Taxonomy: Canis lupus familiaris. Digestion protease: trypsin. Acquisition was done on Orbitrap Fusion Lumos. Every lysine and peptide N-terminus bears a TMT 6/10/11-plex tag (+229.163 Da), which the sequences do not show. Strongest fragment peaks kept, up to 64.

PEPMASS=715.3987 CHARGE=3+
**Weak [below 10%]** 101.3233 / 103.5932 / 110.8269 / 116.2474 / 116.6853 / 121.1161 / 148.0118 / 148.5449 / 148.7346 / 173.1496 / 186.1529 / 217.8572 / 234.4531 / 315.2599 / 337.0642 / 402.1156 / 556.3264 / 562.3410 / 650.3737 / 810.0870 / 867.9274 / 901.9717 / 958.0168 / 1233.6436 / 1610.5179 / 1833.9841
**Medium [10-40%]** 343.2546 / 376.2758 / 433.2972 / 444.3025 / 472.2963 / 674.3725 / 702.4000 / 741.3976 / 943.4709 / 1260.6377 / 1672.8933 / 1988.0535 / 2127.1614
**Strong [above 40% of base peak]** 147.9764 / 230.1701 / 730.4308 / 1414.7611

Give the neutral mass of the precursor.
The calculation (m/z − 1.00728) × 3 returns 2143.174 Da.

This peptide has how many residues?
Residues: 14.

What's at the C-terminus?
K = lysine.

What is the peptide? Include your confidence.
LEPGDKSNDPAEGK [99%]

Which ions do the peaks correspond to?
730.43  y5
1414.76  b9
230.17  cleaved tag
1672.89  y12
472.30  b2
433.30  y2
376.28  y1
343.25  b1
444.30  a2
741.40  b5
702.40  y9^2
674.37  internal-DKSN
315.26  a1
650.37  b8^2
562.34  y3

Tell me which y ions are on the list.
y1, y2, y3, y5, y9 and y12.